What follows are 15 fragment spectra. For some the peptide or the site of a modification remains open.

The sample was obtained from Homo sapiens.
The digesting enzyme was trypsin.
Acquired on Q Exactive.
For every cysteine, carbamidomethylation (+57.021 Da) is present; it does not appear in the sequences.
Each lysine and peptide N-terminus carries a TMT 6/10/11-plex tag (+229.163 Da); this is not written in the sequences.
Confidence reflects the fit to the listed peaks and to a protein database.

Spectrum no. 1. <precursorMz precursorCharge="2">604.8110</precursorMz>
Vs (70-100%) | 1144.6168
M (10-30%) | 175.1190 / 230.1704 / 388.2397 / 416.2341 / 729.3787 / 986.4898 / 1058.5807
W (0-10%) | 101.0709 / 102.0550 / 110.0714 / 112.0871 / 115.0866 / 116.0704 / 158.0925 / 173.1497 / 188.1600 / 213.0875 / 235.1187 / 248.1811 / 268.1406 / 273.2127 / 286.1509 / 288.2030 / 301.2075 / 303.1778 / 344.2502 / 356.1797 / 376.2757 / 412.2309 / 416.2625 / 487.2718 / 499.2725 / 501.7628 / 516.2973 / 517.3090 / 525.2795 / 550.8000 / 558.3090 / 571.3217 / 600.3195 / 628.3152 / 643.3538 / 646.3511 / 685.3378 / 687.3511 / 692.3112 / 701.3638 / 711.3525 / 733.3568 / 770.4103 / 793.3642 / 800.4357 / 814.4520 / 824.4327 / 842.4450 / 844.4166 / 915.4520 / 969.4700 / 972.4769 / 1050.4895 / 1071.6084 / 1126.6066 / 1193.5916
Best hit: ADM[+15.9949]ETLQR
Estimated confidence: 0.99
Runners-up: none in contention
Theoretical neutral mass: 1207.6070 Da
Precursor mass error: +0.4 ppm
Bond coverage: 7 of 7
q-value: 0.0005
Order not fixed by the main ion series: none
Fragment annotation: {"y1+": 175.1190, "y2+": 303.1778, "y3+": 416.2625, "y4+": 517.3090, "y5+": 646.3511, "b1+": 301.2075, "b2+": 416.2341, "b4+": 692.3112, "b5+": 793.3642, "y1-NH3+": 158.0925, "y2-NH3+": 286.1509, "y7-CH4SO+": 844.4166, "b3-CH4SO+": 499.2725, "b4-CH4SO+": 628.3152, "b6-CH4SO+": 842.4450, "a1+": 273.2127, "a2+": 388.2397, "imm(Q)": 101.0709, "imm(E)": 102.0550, "imm(R-NH3)": 112.0871, "cleaved tag": 230.1704}

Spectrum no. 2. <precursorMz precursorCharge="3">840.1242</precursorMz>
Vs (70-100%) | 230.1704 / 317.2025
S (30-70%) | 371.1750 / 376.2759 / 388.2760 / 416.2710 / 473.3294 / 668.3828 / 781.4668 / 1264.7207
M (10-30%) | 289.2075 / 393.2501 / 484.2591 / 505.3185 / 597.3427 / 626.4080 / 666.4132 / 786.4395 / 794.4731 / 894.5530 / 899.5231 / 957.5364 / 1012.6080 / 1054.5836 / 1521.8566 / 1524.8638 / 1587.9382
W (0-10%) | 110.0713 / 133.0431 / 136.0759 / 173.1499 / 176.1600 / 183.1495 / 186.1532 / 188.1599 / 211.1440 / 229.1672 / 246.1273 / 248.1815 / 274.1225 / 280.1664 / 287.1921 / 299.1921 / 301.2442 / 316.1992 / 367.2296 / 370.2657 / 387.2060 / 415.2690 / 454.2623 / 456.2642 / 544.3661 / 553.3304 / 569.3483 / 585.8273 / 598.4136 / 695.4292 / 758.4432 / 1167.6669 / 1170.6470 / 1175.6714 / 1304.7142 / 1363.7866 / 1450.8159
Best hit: HSVLQYVGGVMSVEMQAPK
Estimated confidence: 0.99
Runners-up: none in contention
Theoretical neutral mass: 2517.3489 Da
Precursor mass error: +0.7 ppm
Bond coverage: 10 of 18
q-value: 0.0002
Order not fixed by the main ion series: V7-G9, V10-Q16
Fragment annotation: {"y1+": 376.2759, "y2+": 473.3294, "y3+": 544.3661, "b1+": 367.2296, "b2+": 454.2623, "b3+": 553.3304, "b4+": 666.4132, "b5+": 794.4731, "b6+": 957.5364, "b9+": 1170.6470, "b9++": 585.8273, "y5-NH3+": 786.4395, "imm(H)": 110.0713, "imm(Y)": 136.0759, "cleaved tag": 230.1704}

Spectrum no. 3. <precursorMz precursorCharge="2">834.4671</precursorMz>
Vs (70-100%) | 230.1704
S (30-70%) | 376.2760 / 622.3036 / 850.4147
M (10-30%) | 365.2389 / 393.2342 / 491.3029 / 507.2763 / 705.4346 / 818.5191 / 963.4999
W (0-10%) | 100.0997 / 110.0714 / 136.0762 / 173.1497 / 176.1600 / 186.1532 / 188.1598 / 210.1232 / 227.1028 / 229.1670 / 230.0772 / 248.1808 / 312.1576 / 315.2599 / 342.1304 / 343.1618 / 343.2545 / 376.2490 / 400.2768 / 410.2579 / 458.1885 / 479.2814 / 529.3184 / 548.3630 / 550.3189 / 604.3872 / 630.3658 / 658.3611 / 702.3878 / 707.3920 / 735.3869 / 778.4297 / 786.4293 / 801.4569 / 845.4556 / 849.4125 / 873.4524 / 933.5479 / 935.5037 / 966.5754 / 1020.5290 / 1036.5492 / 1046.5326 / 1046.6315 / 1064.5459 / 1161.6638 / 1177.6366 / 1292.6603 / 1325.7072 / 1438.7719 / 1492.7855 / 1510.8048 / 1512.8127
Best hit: YNDIDLTIDK
Estimated confidence: 0.99
Runners-up: none in contention
Theoretical neutral mass: 1666.9183 Da
Precursor mass error: +0.8 ppm
Bond coverage: 9 of 9
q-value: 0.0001
Order not fixed by the main ion series: none
Fragment annotation: {"y1+": 376.2760, "y2+": 491.3029, "y3+": 604.3872, "y4+": 705.4346, "y5+": 818.5191, "y6+": 933.5479, "y7+": 1046.6315, "y8+": 1161.6638, "b1+": 393.2342, "b2+": 507.2763, "b3+": 622.3036, "b4+": 735.3869, "b5+": 850.4147, "b6+": 963.4999, "b7+": 1064.5459, "b8+": 1177.6366, "b9+": 1292.6603, "b7-H2O+": 1046.5326, "a1+": 365.2389, "a2+": 479.2814, "a4+": 707.3920, "a6+": 935.5037, "a7+": 1036.5492, "int. ND": 230.0772, "int. NDI": 343.1618, "int. NDID": 458.1885, "imm(Y)": 136.0762, "cleaved tag": 230.1704}

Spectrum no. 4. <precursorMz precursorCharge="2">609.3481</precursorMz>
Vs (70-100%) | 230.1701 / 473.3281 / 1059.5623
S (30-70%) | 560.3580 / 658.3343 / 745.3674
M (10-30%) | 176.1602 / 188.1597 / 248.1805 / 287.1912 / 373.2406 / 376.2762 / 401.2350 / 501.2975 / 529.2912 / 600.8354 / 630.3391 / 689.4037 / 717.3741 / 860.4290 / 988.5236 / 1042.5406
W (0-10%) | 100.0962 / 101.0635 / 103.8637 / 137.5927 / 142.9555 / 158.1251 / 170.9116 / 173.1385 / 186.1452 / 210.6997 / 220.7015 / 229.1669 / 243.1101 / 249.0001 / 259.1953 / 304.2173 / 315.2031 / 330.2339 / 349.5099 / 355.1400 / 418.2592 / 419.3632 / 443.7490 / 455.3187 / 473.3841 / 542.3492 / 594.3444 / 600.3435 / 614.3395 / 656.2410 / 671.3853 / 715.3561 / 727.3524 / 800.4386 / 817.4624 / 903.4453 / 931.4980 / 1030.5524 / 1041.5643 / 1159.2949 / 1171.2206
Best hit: GNQESPK
Estimated confidence: 0.99
Runners-up: none in contention
Theoretical neutral mass: 1216.6817 Da
Precursor mass error: -0.1 ppm
Bond coverage: 6 of 6
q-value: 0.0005
Order not fixed by the main ion series: none
Fragment annotation: {"y1+": 376.2762, "y2+": 473.3281, "y3+": 560.3580, "y4+": 689.4037, "y5+": 817.4624, "y6+": 931.4980, "b1+": 287.1912, "b2+": 401.2350, "b3+": 529.2912, "b4+": 658.3343, "b5+": 745.3674, "y2-H2O+": 455.3187, "y3-H2O+": 542.3492, "y4-H2O+": 671.3853, "y5-NH3+": 800.4386, "b5-H2O+": 727.3524, "a1+": 259.1953, "a2+": 373.2406, "a3+": 501.2975, "a4+": 630.3391, "a5+": 717.3741, "precursor-H2O++": 600.3435, "precursor-NH3++": 600.8354, "int. NQ": 243.1101, "cleaved tag": 230.1701}

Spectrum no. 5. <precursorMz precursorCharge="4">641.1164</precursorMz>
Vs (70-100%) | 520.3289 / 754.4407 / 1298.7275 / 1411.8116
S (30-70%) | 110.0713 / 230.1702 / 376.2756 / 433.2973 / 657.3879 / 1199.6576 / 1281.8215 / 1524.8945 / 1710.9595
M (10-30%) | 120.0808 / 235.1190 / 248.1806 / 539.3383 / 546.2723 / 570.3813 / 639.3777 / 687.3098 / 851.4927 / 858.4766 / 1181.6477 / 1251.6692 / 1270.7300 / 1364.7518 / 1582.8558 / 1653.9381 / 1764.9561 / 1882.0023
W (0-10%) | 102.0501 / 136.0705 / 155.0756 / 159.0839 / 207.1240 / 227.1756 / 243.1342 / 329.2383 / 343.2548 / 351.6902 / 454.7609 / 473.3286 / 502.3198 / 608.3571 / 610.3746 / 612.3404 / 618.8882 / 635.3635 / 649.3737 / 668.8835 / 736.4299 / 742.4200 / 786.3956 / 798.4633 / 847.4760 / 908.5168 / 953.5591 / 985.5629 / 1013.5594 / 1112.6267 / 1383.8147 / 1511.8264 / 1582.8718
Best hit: NSDRTPLVSVLLEGPPHSGK
Estimated confidence: 0.99
Runners-up: none in contention
Theoretical neutral mass: 2560.4379 Da
Precursor mass error: -0.5 ppm
Bond coverage: 15 of 19
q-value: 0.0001
Order not fixed by the main ion series: N1-D3, T5-L7
Fragment annotation: {"y1+": 376.2756, "y2+": 433.2973, "y3+": 520.3289, "y4+": 657.3879, "y5+": 754.4407, "y6+": 851.4927, "y7+": 908.5168, "y7++": 454.7609, "b3+": 546.2723, "b4++": 351.6902, "b7+": 1013.5594, "b8+": 1112.6267, "b9+": 1199.6576, "b10+": 1298.7275, "b11+": 1411.8116, "b12+": 1524.8945, "b13+": 1653.9381, "b14+": 1710.9595, "y3-H2O+": 502.3198, "y4-H2O+": 639.3777, "y5-H2O+": 736.4299, "b5-NH3+": 786.3956, "b9-H2O+": 1181.6477, "b14-NH3++": 847.4760, "a7+": 985.5629, "a10+": 1270.7300, "a11+": 1383.8147, "int. PH-CO": 207.1240, "int. LL": 227.1756, "int. PH": 235.1190, "int. LE": 243.1342, "imm(H)": 110.0713, "cleaved tag": 230.1702}

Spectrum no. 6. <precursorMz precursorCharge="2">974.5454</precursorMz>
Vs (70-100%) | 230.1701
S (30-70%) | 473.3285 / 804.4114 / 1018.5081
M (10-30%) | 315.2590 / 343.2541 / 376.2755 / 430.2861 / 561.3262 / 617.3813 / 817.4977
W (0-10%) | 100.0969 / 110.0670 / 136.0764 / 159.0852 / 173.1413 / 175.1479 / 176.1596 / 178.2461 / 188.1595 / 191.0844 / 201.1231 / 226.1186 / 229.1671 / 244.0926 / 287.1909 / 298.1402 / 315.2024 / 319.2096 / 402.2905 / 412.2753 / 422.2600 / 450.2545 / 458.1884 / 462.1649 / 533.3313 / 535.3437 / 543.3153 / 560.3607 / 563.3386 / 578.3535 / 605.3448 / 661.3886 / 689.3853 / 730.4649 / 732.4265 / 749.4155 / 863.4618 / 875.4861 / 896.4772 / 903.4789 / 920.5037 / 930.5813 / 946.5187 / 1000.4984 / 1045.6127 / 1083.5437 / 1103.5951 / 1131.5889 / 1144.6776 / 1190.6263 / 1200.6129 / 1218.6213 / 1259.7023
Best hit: ISMQDVDLSLGSPK
Estimated confidence: 0.99
Runners-up: none in contention
Theoretical neutral mass: 1947.0753 Da
Precursor mass error: +0.5 ppm
Bond coverage: 13 of 13
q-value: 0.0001
Order not fixed by the main ion series: none
Fragment annotation: {"y1+": 376.2755, "y2+": 473.3285, "y3+": 560.3607, "y4+": 617.3813, "y5+": 730.4649, "y6+": 817.4977, "y7+": 930.5813, "y8+": 1045.6127, "y9+": 1144.6776, "y10+": 1259.7023, "b1+": 343.2541, "b2+": 430.2861, "b3+": 561.3262, "b4+": 689.3853, "b5+": 804.4114, "b6+": 903.4789, "b7+": 1018.5081, "b8+": 1131.5889, "b9+": 1218.6213, "b2-H2O+": 412.2753, "b3-H2O+": 543.3153, "b7-H2O+": 1000.4984, "b9-H2O+": 1200.6129, "a1+": 315.2590, "a2+": 402.2905, "a3+": 533.3313, "a4+": 661.3886, "a6+": 875.4861, "a8+": 1103.5951, "a9+": 1190.6263, "int. LS": 201.1231, "int. QD": 244.0926, "int. QDVD": 458.1884, "int. SMQD": 462.1649, "cleaved tag": 230.1701}

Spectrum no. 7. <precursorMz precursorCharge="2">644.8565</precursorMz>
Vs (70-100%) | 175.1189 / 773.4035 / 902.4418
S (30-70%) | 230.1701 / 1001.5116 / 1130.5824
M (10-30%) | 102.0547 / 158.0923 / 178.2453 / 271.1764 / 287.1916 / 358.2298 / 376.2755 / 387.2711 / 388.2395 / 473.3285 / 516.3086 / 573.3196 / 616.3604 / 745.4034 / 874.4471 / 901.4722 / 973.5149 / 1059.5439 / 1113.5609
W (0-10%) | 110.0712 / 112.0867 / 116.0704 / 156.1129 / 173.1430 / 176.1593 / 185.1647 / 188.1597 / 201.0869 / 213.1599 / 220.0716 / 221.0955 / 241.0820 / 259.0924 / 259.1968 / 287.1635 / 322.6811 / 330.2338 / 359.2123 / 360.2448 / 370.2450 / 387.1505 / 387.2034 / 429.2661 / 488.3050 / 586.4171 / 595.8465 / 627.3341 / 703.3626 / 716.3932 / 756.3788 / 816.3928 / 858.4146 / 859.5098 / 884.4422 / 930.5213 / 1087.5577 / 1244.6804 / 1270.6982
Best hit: GTQGAEEVLR
Estimated confidence: 0.99
Runners-up: none in contention
Theoretical neutral mass: 1287.6986 Da
Precursor mass error: -0.1 ppm
Bond coverage: 7 of 9
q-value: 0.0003
Order not fixed by the main ion series: Q3-G4, A5-E6
Fragment annotation: {"y1+": 175.1189, "y3+": 387.2711, "y4+": 516.3086, "y6+": 716.3932, "y8+": 901.4722, "b1+": 287.1916, "b2+": 388.2395, "b4+": 573.3196, "b6+": 773.4035, "b7+": 902.4418, "b8+": 1001.5116, "y1-NH3+": 158.0923, "y2-NH3+": 271.1764, "y3-NH3+": 370.2450, "b5-NH3+": 627.3341, "b6-NH3+": 756.3788, "a1+": 259.1968, "a2+": 360.2448, "a3+": 488.3050, "a6+": 745.4034, "a7+": 874.4471, "a8+": 973.5149, "int. VL-CO": 185.1647, "int. AE": 201.0869, "int. VL": 213.1599, "int. EE-H2O": 241.0820, "int. EE": 259.0924, "int. GAEE": 387.1505, "imm(E)": 102.0547, "imm(R-NH3)": 112.0867, "cleaved tag": 230.1701}

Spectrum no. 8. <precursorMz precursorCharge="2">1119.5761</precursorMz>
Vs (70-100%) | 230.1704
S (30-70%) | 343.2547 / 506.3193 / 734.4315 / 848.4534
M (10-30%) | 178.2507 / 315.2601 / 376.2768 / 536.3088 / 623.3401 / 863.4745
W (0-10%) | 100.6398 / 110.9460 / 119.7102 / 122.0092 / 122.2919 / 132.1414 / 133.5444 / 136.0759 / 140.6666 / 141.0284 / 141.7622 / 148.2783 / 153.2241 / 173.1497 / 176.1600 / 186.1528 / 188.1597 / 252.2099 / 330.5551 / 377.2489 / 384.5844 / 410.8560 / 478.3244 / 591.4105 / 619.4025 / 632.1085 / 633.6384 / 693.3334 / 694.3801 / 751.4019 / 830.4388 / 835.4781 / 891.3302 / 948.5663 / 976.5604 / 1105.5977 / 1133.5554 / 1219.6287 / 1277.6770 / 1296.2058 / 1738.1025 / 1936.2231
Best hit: LYLDELEGGGNPGASCK
Estimated confidence: 0.99
Runners-up: none in contention
Theoretical neutral mass: 2237.1404 Da
Precursor mass error: -1.2 ppm
Bond coverage: 13 of 16
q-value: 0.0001
Order not fixed by the main ion series: G8-N11
Fragment annotation: {"y1+": 376.2768, "y2+": 536.3088, "y3+": 623.3401, "y4+": 694.3801, "y5+": 751.4019, "y6+": 848.4534, "y10+": 1133.5554, "b1+": 343.2547, "b2+": 506.3193, "b3+": 619.4025, "b4+": 734.4315, "b5+": 863.4745, "b6+": 976.5604, "b7+": 1105.5977, "y6-H2O+": 830.4388, "a1+": 315.2601, "a2+": 478.3244, "a3+": 591.4105, "a5+": 835.4781, "a6+": 948.5663, "imm(Y)": 136.0759, "cleaved tag": 230.1704}

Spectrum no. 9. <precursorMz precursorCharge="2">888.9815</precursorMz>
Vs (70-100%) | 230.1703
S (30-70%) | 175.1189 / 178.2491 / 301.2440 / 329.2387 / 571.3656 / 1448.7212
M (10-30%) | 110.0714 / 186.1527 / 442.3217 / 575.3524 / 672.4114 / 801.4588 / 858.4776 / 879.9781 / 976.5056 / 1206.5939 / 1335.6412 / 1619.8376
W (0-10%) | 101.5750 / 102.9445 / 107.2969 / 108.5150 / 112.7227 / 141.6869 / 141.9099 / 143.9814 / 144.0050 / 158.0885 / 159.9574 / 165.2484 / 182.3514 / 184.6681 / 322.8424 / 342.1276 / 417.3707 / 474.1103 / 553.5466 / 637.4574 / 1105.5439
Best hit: VLETEGSQESTVIR
Estimated confidence: 0.99
Runners-up: none in contention
Theoretical neutral mass: 1775.9468 Da
Precursor mass error: +0.9 ppm
Bond coverage: 8 of 13
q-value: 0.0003
Order not fixed by the main ion series: S7-E9, S10-I13
Fragment annotation: {"y1+": 175.1189, "y5+": 575.3524, "y9+": 976.5056, "y10+": 1105.5439, "y11+": 1206.5939, "y12+": 1335.6412, "y13+": 1448.7212, "b1+": 329.2387, "b2+": 442.3217, "b3+": 571.3656, "b4+": 672.4114, "b5+": 801.4588, "b6+": 858.4776, "a1+": 301.2440, "precursor-H2O++": 879.9781, "cleaved tag": 230.1703}

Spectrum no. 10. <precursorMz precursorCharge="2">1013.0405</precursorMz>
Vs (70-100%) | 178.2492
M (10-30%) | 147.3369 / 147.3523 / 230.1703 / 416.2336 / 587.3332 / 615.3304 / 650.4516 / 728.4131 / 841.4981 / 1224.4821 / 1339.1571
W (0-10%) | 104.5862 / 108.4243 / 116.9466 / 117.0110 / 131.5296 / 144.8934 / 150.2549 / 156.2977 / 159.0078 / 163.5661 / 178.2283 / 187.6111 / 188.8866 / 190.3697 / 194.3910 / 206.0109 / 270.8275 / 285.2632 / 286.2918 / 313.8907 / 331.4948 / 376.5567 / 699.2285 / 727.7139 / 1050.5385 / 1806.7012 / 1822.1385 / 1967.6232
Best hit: GEAQLLMNEFESAK
Estimated confidence: 0.90
Runners-up: none in contention
Theoretical neutral mass: 2024.0654 Da
Precursor mass error: +0.5 ppm
Bond coverage: 4 of 13
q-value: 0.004
Order not fixed by the main ion series: G1-E2, A3-Q4, M7-K14
Fragment annotation: {"b2+": 416.2336, "b4+": 615.3304, "b5+": 728.4131, "b6+": 841.4981, "a4+": 587.3332, "cleaved tag": 230.1703}

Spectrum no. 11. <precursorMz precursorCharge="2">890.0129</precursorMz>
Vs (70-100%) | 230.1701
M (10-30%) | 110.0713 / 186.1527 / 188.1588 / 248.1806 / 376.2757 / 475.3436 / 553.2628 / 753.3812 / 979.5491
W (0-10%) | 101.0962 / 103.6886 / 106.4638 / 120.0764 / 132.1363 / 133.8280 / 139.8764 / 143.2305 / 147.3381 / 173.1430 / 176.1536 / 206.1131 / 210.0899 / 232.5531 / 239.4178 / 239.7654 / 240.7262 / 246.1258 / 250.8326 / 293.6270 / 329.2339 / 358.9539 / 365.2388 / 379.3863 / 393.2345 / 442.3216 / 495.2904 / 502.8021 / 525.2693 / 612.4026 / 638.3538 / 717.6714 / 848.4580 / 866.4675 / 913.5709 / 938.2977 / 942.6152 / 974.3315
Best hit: YCLSILTSHVK
Estimated confidence: 0.99
Runners-up: none in contention
Theoretical neutral mass: 1778.0166 Da
Precursor mass error: -3.0 ppm
Bond coverage: 8 of 10
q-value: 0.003
Order not fixed by the main ion series: L3-S4, T7-S8
Fragment annotation: {"y1+": 376.2757, "y2+": 475.3436, "y3+": 612.4026, "y6+": 913.5709, "b1+": 393.2345, "b2+": 553.2628, "b4+": 753.3812, "b5+": 866.4675, "b6+": 979.5491, "b5-H2O+": 848.4580, "a1+": 365.2388, "a2+": 525.2693, "a3+": 638.3538, "imm(H)": 110.0713, "cleaved tag": 230.1701}

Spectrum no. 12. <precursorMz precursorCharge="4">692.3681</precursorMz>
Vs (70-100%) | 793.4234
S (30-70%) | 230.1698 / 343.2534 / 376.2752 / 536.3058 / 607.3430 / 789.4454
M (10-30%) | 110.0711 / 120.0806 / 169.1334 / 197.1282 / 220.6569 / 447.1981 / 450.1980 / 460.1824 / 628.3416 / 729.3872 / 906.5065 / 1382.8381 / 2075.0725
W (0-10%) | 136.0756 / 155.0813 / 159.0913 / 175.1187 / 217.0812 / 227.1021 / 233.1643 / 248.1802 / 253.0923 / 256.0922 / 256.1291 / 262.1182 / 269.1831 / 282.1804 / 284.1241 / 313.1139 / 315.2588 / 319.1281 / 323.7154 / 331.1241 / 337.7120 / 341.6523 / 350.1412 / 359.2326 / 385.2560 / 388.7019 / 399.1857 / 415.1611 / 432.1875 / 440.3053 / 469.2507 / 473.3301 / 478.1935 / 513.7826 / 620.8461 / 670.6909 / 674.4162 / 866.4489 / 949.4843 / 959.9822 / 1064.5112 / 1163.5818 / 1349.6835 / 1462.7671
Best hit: LPPHDPGTPVLSVVDM[+15.9949]HTGGEPLR
Estimated confidence: 0.90
Runners-up: none in contention
Theoretical neutral mass: 2765.4373 Da
Precursor mass error: +2.1 ppm
Bond coverage: 10 of 23
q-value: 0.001
Order not fixed by the main ion series: P3-H4, P6-V10, L11-M16, G19-E21, P22-L23
Fragment annotation: {"y1+": 175.1187, "y3+": 385.2560, "y6+": 628.3416, "y7+": 729.3872, "y8+": 866.4489, "b1+": 343.2534, "b2+": 440.3053, "b4+": 674.4162, "b4++": 337.7120, "b5+": 789.4454, "b10++": 620.8461, "y9-CH4SO+": 949.4843, "y10-CH4SO+": 1064.5112, "y11-CH4SO+": 1163.5818, "y13-CH4SO+": 1349.6835, "y14-CH4SO+": 1462.7671, "b8-H2O++": 513.7826, "a1+": 315.2588, "int. PGT": 256.1291, "int. GEP": 284.1241, "int. PPHD": 447.1981, "imm(H)": 110.0711, "cleaved tag": 230.1698}

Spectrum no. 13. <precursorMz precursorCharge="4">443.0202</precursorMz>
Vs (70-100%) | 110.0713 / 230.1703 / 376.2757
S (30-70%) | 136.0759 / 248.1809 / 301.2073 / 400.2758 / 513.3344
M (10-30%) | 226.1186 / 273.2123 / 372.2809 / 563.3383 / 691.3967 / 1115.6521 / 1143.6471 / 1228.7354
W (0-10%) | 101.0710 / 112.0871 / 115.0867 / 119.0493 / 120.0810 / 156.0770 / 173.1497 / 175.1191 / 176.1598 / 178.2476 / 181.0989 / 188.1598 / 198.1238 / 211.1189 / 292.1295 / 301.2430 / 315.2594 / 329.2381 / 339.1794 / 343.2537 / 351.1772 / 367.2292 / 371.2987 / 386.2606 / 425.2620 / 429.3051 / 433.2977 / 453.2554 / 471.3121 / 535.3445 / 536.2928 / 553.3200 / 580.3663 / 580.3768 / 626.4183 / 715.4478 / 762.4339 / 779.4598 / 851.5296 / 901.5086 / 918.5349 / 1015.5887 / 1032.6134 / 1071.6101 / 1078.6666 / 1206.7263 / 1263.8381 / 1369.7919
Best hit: AVYQARPQLHK
Estimated confidence: 0.99
Runners-up: none in contention
Theoretical neutral mass: 1768.0514 Da
Precursor mass error: +0.2 ppm
Bond coverage: 10 of 10
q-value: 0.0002
Order not fixed by the main ion series: none
Fragment annotation: {"y1+": 376.2757, "y2+": 513.3344, "y3+": 626.4183, "y5+": 851.5296, "y7+": 1078.6666, "y8+": 1206.7263, "y9+": 1369.7919, "b1+": 301.2073, "b2+": 400.2758, "b3+": 563.3383, "b4+": 691.3967, "b5+": 762.4339, "b6+": 918.5349, "b7+": 1015.5887, "b8+": 1143.6471, "b6-NH3+": 901.5086, "a1+": 273.2123, "a2+": 372.2809, "a3+": 535.3445, "a8+": 1115.6521, "int. PQ-CO": 198.1238, "int. PQ": 226.1186, "int. YQ": 292.1295, "int. QARP": 453.2554, "imm(Q)": 101.0710, "imm(H)": 110.0713, "imm(R-NH3)": 112.0871, "imm(Y)": 136.0759, "cleaved tag": 230.1703}

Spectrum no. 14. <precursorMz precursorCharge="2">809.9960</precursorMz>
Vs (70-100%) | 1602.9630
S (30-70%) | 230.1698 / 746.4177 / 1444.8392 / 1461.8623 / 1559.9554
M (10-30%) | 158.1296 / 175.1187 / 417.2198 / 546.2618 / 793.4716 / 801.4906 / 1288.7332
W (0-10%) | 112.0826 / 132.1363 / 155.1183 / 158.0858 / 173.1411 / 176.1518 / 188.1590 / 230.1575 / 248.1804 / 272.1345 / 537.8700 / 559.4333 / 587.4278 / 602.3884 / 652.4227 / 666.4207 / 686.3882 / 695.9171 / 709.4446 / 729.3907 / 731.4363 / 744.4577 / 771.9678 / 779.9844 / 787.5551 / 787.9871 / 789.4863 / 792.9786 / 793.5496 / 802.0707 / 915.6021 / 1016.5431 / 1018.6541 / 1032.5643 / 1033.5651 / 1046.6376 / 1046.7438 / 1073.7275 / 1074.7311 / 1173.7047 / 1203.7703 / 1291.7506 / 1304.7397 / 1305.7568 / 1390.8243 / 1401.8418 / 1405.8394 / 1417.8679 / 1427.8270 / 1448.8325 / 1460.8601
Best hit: KKEEQNR
Estimated confidence: 0.80
Runners-up: none in contention
Fragment annotation: {"y1+": 175.1187, "y3+": 417.2198, "y4+": 546.2618, "y6+": 1032.5643, "b1+": 587.4278, "b3+": 1073.7275, "y2-NH3+": 272.1345, "a1+": 559.4333, "cleaved tag": 230.1698}

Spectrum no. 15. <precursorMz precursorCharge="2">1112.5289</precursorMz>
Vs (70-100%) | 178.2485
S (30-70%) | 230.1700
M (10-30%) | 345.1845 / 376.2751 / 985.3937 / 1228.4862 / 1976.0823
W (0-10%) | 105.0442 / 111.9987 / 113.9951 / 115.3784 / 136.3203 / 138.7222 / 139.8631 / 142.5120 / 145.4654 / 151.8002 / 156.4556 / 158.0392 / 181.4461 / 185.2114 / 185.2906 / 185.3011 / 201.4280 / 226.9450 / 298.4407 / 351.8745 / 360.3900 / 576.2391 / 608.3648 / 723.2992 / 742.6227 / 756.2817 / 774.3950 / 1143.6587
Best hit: DMCSFDNEQLFTMK
Estimated confidence: 0.90
Runners-up: none in contention
Theoretical neutral mass: 2223.0416 Da
Precursor mass error: +0.7 ppm
Bond coverage: 5 of 13
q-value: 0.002
Order not fixed by the main ion series: D1-S4, F5-D6, N7-E8, Q9-F11, T12-M13
Fragment annotation: {"y1+": 376.2751, "y3+": 608.3648, "b4+": 723.2992, "b6+": 985.3937, "b8+": 1228.4862, "cleaved tag": 230.1700}